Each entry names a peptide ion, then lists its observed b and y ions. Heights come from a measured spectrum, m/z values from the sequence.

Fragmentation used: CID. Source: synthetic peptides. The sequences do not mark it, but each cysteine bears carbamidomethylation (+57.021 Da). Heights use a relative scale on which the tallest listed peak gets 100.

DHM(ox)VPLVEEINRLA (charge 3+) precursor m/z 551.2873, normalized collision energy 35
(203.139,4) = y2
(237.145,1) = y4^2
(250.102,1) = b4^2
(253.093,1) = b2
(293.687,1) = y5^2
(298.628,1) = b5^2
(355.171,2) = b6^2
(358.208,2) = y6^2
(359.240,4) = y3
(400.129,1) = b3
(404.705,15) = b7^2
(422.730,6) = y7^2
(469.226,15) = b8^2
(472.264,4) = y8^2
(473.283,22) = y4
(499.197,3) = b4
(528.806,1) = y9^2
(533.747,20) = b9^2
(577.332,2) = y10^2
(586.367,14) = y5
(590.289,14) = b10^2
(596.250,1) = b5
(647.311,7) = b11^2
(700.384,1) = y12^2
(709.334,6) = b6
(715.410,7) = y6
(725.361,100) = b12^2
(768.914,1) = y13^2
(781.903,55) = b13^2
(808.402,9) = b7
(844.452,6) = y7
(937.445,3) = b8
(943.521,1) = y8
(1056.605,1) = y9
(1066.487,3) = b9

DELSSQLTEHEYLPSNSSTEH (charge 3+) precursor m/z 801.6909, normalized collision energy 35
(245.077,2) = b2
(285.119,1) = y2
(358.161,2) = b3
(381.157,1) = y7^2
(386.167,1) = y3
(429.683,33) = y8^2
(445.193,2) = b4
(473.199,1) = y4
(486.225,7) = y9^2
(532.225,1) = b5
(560.231,3) = y5
(570.762,2) = b10^2
(632.278,1) = y11^2
(635.283,5) = b11^2
(660.284,4) = b6
(674.274,4) = y6
(700.807,3) = y12^2
(716.815,35) = b12^2
(761.306,5) = y7
(765.329,8) = y13^2
(773.357,93) = b13^2
(773.368,93) = b7
(815.853,5) = y14^2
(821.883,1) = b14^2
(858.359,100) = y8
(865.399,1) = b15^2
(872.395,4) = y15^2
(874.415,1) = b8
(922.421,2) = b16^2
(936.424,3) = y16^2
(965.937,3) = b17^2
(971.443,17) = y9
(979.940,11) = y17^2
(1003.458,1) = b9
(1009.453,1) = b18^2
(1023.456,26) = y18^2
(1059.977,1) = b19^2
(1079.998,17) = y19^2
(1124.498,1) = b20^2
(1134.506,2) = y10
(1140.517,1) = b10
(1144.519,1) = y20^2
(1263.549,1) = y11
(1269.559,4) = b11
(1400.608,1) = y12
(1432.623,6) = b12
(1529.650,1) = y13
(1545.707,13) = b13

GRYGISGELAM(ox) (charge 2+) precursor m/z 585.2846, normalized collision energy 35
(166.053,8) = y1
(214.130,3) = b2
(237.090,33) = y2
(274.153,1) = b5^2
(317.669,1) = b6^2
(346.180,1) = b7^2
(350.174,15) = y3
(377.193,3) = b3
(410.701,1) = b8^2
(434.215,3) = b4
(467.243,6) = b9^2
(479.217,9) = y4
(502.762,17) = b10^2
(536.238,11) = y5
(547.299,39) = b5
(556.774,20) = y10^2
(623.271,23) = y6
(634.331,17) = b6
(691.352,6) = b7
(736.355,3) = y7
(793.376,3) = y8
(820.395,33) = b8
(933.479,67) = b9
(956.439,6) = y9
(1004.516,100) = b10

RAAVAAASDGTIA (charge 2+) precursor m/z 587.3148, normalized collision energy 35
(203.139,7) = y2
(228.146,4) = b2
(299.183,3) = b3
(304.187,1) = y3
(306.185,1) = b7^2
(361.208,3) = y4
(398.251,11) = b4
(407.214,3) = b9^2
(435.725,2) = b10^2
(469.288,12) = b5
(476.235,5) = y5
(486.249,26) = b11^2
(540.325,18) = b6
(542.791,100) = b12^2
(563.267,18) = y6
(611.362,12) = b7
(634.304,12) = y7
(698.394,6) = b8
(705.341,7) = y8
(776.378,9) = y9
(813.421,10) = b9
(870.443,4) = b10
(875.447,2) = y10
(946.484,1) = y11
(971.490,38) = b11
(1017.521,1) = y12
(1084.575,1) = b12

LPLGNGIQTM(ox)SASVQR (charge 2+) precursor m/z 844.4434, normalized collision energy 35
(303.178,11) = y2
(324.228,6) = b3
(381.250,11) = b4
(402.246,11) = y3
(448.219,1) = y8^2
(489.278,23) = y4
(495.293,14) = b5
(512.248,3) = y9^2
(552.314,11) = b6
(560.315,16) = y5
(568.790,6) = y10^2
(597.301,3) = y11^2
(647.347,36) = y6
(654.322,10) = y12^2
(665.398,28) = b7
(682.833,10) = y13^2
(739.375,30) = y14^2
(787.901,100) = y15^2
(793.457,24) = b8
(794.383,32) = y7
(894.504,4) = b9
(895.430,49) = y8
(1023.489,83) = y9
(1041.540,5) = b10
(1128.572,5) = b11
(1136.573,19) = y10
(1193.594,35) = y11
(1199.609,14) = b12
(1286.641,8) = b13
(1307.637,11) = y12
(1364.659,37) = y13
(1385.709,2) = b14
(1477.743,17) = y14
(1513.768,9) = b15
(1574.796,1) = y15

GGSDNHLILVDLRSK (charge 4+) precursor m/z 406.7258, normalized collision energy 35
(115.050,1) = b2
(117.576,1) = y2^2
(147.113,1) = y1
(195.627,1) = y3^2
(202.082,1) = b3
(234.145,1) = y2
(239.813,1) = y6^3
(252.169,100) = y4^2
(277.508,1) = y7^3
(284.609,1) = b6^2
(309.682,1) = y5^2
(315.203,1) = y8^3
(317.109,1) = b4
(341.151,1) = b7^2
(352.897,2) = y9^3
(359.216,2) = y6^2
(390.246,1) = y3
(415.758,5) = y7^2
(431.152,1) = b5
(436.598,14) = y11^3
(454.235,1) = b9^2
(464.253,1) = b13^3
(472.300,8) = y8^2
(474.940,9) = y12^3
(493.263,1) = b14^3
(503.330,1) = y4
(503.951,56) = y13^3
(522.958,2) = y14^3
(528.842,2) = y9^2
(561.283,10) = b11^2
(568.211,1) = b6
(597.372,1) = y10^2
(618.357,1) = y5
(654.393,1) = y11^2
(681.295,1) = b7
(695.875,1) = b13^2
(717.425,1) = y6
(739.392,1) = b14^2
(794.379,1) = b8
(830.509,1) = y7
(907.463,1) = b9
(1006.532,1) = b10

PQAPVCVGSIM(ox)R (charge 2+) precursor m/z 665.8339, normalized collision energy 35
(226.119,20) = b2
(297.156,34) = b3
(322.154,1) = y2
(394.208,1) = b4
(435.238,1) = y3
(469.233,1) = y8^2
(493.277,4) = b5
(517.760,8) = y9^2
(522.270,4) = y4
(553.278,28) = y10^2
(579.292,16) = y5
(617.308,2) = y11^2
(653.308,4) = b6
(678.360,5) = y6
(752.376,11) = b7
(809.397,2) = b8
(838.391,12) = y7
(896.429,1) = b9
(937.459,4) = y8
(1009.514,1) = b10
(1034.512,100) = y9
(1105.549,48) = y10
(1156.549,1) = b11
(1233.608,1) = y11